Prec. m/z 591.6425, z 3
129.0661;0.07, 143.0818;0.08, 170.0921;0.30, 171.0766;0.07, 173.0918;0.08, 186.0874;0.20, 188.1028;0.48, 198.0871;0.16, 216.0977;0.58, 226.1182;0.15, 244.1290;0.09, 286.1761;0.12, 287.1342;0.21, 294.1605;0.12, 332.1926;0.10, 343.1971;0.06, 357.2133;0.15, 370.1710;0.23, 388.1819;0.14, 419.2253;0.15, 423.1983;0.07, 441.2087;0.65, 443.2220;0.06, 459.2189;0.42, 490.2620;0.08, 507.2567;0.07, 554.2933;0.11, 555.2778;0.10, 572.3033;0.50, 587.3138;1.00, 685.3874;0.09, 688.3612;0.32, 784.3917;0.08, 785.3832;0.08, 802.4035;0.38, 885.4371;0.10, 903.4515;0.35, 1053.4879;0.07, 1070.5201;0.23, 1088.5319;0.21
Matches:
1. (cam)-SAATALIGQTNTPASGGAK (likely)
Neutral mass: 1771.906 Da
What each peak is: 129.0661: GA internal; 143.0818: AA internal; 173.0918: AT internal; 186.0874: GQ internal; 188.1028: a2; 198.0871: b2-H2O; 216.0977: b2; 226.1182: AAT-H2O internal; 244.1290: AAT internal; 286.1761: TAL internal; 287.1342: b3; 294.1605: y7++; 332.1926: y4; 357.2133: ATAL internal; 370.1710: b4-H2O; 388.1819: b4; 419.2253: y5; 441.2087: b5-H2O; 443.2220: y10-H2O++; 459.2189: b5; 490.2620: y6; 507.2567: y11-H2O++; 554.2933: b6-H2O; 572.3033: b6; 587.3138: y7; 685.3874: b7; 688.3612: y8; 784.3917: y9-H2O; 785.3832: y9-NH3; 802.4035: y9; 885.4371: y10-H2O; 903.4515: y10; 1070.5201: y12-H2O; 1088.5319: y12

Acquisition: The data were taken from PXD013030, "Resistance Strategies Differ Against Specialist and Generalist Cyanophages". Conditions of this sample: organism: Synechococcus; treatment: cyanophage infection. Digestion: trypsin. The mass spectrometer used was Q Exactive, with HCD as the fragmentation method.